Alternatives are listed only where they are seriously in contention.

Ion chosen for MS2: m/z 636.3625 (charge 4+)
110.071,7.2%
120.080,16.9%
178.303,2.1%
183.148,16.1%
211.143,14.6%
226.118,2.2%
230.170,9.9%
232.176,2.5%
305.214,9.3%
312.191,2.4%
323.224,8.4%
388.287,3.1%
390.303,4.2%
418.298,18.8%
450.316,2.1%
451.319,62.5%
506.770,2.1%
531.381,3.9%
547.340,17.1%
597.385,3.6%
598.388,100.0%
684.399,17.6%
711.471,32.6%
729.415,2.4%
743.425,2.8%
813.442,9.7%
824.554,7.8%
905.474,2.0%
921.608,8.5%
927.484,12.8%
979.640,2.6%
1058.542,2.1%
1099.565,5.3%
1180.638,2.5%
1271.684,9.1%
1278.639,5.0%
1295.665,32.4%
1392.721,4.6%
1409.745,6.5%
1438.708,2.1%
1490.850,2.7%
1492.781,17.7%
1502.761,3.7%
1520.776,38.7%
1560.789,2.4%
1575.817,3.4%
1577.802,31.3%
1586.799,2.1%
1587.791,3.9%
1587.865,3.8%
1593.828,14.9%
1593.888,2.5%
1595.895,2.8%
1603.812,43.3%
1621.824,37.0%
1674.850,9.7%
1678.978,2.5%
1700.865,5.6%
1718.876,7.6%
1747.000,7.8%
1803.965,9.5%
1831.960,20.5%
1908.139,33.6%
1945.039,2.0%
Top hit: (+304.21)-LEHENPRDPQTPLIFK(+304.21)
Confidence: 0.99
Modifications: a TMTpro tag on the N-terminus and a TMTpro tag on K16; Monoisotopic mass: 2541.4201 Da; Mass error: +0.3 ppm; Explained intensity: 77%; Backbone bonds with an ion: 14 of 15; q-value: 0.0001; Protein match: Presequence protease, mitochondrial (Pitrm1, Q8K411); Protein's organism: Mus musculus; Precursor neutral mass: 2541.421 Da; Residues whose order the peaks leave open: P6-R7
Peak annotations: 110.071 immonium H | 120.080 immonium F | 183.148 int(PL-28) | 211.143 int(PL) | 226.118 int(PQ) | 305.214 cleaved tag | 312.191 int(TPL) | 390.303 a1 | 418.298 b1 | 451.319 y1 | 547.340 b2 | 598.388 y2 | 684.399 b3 | 711.471 y3 | 813.442 b4 | 824.554 y4 | 921.608 y5 | 927.484 b5 | 1180.638 b7 | 1278.639 b8-17 | 1295.665 b8 | 1392.721 b9 | 1492.781 a10 | 1502.761 b10-18 | 1520.776 b10 | 1593.828 a11 | 1603.812 b11-18 | 1621.824 b11 | 1700.865 b12-18 | 1718.876 b12 | 1803.965 a13 | 1831.960 b13 | 1945.039 b14

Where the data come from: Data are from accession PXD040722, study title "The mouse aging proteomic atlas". Sample source (organism): Mus musculus. Cleavage enzyme: trypsin. Measurements were performed with Orbitrap Fusion Lumos as the instrument.